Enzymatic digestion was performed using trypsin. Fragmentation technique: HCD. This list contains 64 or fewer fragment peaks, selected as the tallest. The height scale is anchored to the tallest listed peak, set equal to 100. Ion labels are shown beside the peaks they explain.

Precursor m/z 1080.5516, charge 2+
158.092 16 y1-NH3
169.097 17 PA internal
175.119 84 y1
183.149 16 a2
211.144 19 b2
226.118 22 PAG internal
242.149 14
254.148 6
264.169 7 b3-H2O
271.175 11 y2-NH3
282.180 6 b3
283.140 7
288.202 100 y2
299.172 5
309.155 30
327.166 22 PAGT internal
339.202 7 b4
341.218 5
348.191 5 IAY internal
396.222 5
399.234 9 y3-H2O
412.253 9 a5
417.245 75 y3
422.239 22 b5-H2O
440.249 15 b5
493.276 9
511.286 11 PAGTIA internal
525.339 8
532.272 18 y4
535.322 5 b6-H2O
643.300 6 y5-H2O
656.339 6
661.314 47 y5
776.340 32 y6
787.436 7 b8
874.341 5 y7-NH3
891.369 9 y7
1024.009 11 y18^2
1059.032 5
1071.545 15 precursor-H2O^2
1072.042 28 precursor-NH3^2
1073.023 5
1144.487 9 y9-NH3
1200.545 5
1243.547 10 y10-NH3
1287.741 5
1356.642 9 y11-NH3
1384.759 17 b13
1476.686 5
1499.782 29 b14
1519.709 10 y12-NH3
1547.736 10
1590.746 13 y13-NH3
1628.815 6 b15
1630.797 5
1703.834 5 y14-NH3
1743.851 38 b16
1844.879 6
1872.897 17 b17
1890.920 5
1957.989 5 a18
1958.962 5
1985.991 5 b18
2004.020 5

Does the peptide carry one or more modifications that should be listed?
No.

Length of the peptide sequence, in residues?
The peptide has 19 residues.

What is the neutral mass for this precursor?
Result 2159.089 Da; calc: (m/z − 1.00728) × 2.

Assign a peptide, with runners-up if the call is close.
- LPAGTIAYLVNRDDEDELR (confidence 99%)

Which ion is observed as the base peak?
The signal at m/z 288.202 is annotated y2: the last 2 residues (LR), charge 1+.

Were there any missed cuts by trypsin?
Cleavage was missed after R12, for a total of 1.

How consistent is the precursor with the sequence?
Referenced to the computed m/z of 1080.5502, the error is +1.3 ppm.